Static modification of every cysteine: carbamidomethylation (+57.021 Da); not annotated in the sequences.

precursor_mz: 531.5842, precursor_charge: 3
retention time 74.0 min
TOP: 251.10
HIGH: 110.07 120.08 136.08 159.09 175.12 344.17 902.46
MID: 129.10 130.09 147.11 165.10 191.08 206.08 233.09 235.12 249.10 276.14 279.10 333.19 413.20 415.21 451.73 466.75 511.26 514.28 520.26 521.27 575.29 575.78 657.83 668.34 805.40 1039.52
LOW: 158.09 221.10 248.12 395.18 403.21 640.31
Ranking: {"DYFQHPHFSTWK": "99%"}
Modified residues: none
Elemental formula: C77H97N19O19
Calculated monoisotopic mass: 1591.7208 Da
Bond coverage: 8 of 11
From protein: Cytosolic phospholipase A2 beta (PLA2G4B, P0C869)
Location: 582-593
Species: Homo sapiens
Order not shown by the fragments: D1-Y2, F3-Q4, S9-T10
Peak annotations:
110.07  imm(H)
120.08  imm(F)
129.10  y1-H2O+
130.09  y1-NH3+
136.08  imm(Y)
147.11  y1+
159.09  imm(W)
235.12  internal-HP
251.10  a2+
276.14  internal-FQ
279.10  b2+
333.19  y2+
403.21  y6++
413.20  internal-FQH
451.73  y7++
511.26  y8-H2O++
520.26  y8++
521.27  y4+
575.29  y9-H2O++
575.78  y9-NH3++
657.83  y10++
668.34  y5+
805.40  y6+
902.46  y7+
1039.52  y8+

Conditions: The biological source of the sample is Homo sapiens. Conditions of this sample: material: saliva; clinical group: healthy; fraction: 5. Digestion was done with trypsin. Method used for fragmentation: HCD.